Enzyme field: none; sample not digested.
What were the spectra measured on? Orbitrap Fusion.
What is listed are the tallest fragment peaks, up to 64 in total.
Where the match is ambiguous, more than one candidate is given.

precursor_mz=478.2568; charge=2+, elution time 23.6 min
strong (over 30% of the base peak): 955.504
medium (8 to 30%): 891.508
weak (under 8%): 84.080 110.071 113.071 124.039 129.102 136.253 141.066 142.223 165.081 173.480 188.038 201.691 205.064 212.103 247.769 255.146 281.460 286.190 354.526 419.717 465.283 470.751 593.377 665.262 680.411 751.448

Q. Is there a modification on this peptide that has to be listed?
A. Yes, the peptide bears oxidation on M2.

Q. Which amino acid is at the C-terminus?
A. Valine, i.e. V.

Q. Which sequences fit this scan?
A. GM[Oxidation]ASKPLHV
Est. probability: 99%

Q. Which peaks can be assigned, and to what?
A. y2+ = 255.146; y4+ = 465.283; y5+ = 593.377; y6+ = 680.411; y7+ = 751.448; b2+ = 205.064; b8++ = 419.717; b2-CH4SO+ = 141.066; b3-CH4SO+ = 212.103; parent+ = 955.504; Imm-K-NH3 = 84.080; Imm-H = 110.071

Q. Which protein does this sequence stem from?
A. NGFI-A-binding protein 1 (NAB1, Q13506), residues 57 to 65.

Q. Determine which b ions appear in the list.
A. b2 and b8.

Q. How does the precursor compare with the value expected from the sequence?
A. Calc. m/z 478.2551, error +3.5 ppm.

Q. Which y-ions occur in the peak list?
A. y2, y4, y5, y6 and y7.